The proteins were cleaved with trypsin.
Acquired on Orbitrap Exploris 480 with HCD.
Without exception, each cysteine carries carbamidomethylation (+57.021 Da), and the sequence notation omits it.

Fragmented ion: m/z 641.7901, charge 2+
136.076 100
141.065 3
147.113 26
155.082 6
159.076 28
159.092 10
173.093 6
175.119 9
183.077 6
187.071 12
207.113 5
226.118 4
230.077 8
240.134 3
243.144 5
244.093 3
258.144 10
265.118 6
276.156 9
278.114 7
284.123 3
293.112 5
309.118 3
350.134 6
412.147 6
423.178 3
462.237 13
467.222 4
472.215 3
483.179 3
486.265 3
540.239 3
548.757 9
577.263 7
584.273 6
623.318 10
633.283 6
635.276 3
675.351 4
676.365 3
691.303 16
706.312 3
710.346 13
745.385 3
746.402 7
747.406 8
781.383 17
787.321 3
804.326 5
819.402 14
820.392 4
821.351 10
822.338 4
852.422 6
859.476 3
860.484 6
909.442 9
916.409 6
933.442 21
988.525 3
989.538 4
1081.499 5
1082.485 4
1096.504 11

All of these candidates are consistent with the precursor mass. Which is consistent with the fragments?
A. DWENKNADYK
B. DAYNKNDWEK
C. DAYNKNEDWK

B (DAYNKNDWEK). Matched b and y ions stand at 3 for A, 15 for B and 12 for C.

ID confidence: 99%
Ion assignments: Y immonium (136.076); y1 (147.113); a2 (159.076); W immonium (159.092); b2 (187.071); internal ND (230.077); internal NK (243.144); y2-H2O (258.144); y2 (276.156); internal YN (278.114); b3 (350.134); y3 (462.237); y7++ (467.222); internal NKND (472.215); y8-NH3++ (540.239); y8++ (548.757); y4 (577.263); y9++ (584.273); precursor-NH3++ (633.283); y5 (691.303); b6 (706.312); b7-NH3 (804.326); y6 (819.402); b7 (821.351); y7-NH3 (916.409); y7 (933.442); y8 (1096.504)